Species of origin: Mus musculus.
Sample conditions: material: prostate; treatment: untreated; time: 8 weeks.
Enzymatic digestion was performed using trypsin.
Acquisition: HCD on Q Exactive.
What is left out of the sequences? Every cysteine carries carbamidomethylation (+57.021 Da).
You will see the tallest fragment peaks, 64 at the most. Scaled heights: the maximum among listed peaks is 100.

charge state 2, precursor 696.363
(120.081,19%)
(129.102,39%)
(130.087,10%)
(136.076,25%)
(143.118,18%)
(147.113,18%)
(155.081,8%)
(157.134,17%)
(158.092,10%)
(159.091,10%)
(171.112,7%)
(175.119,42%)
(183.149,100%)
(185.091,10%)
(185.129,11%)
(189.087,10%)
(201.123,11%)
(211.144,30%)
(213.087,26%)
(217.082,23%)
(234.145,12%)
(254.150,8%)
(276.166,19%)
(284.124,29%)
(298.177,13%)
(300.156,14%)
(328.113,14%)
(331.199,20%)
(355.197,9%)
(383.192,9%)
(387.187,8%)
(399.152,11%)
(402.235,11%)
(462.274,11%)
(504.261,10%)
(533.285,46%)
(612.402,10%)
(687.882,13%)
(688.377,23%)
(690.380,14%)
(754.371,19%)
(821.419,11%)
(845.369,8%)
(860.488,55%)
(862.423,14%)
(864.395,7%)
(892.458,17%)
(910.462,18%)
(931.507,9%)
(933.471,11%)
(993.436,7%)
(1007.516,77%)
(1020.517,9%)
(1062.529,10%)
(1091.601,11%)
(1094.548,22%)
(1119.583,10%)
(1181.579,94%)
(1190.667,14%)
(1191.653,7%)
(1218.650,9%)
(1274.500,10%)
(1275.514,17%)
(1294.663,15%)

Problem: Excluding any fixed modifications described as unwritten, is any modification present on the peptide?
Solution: No, none.

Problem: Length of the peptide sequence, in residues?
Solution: 13 amino acid residues.

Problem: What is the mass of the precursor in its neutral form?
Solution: By the relation M = (m/z − 1.00728) × 2, M is 1390.711 Da.

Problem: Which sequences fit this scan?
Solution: PISSPGVYELSSR 0.99

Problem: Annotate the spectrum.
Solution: 136.08 Y immonium | 155.08 internal PG | 158.09 y1-NH3 | 175.12 y1 | 183.15 a2 | 185.09 internal SP | 201.12 internal IS | 211.14 b2 | 254.15 internal PGV | 298.18 b3 | 504.26 y9^2+ | 754.37 y6 | 892.46 y8-H2O | 910.46 y8 | 1007.52 y9 | 1094.55 y10 | 1181.58 y11 | 1294.66 y12

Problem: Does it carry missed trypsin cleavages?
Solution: Count: 0.

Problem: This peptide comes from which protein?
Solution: Mucin-2 (Fcgbpl1, E9PVG8), residues 2428 to 2440.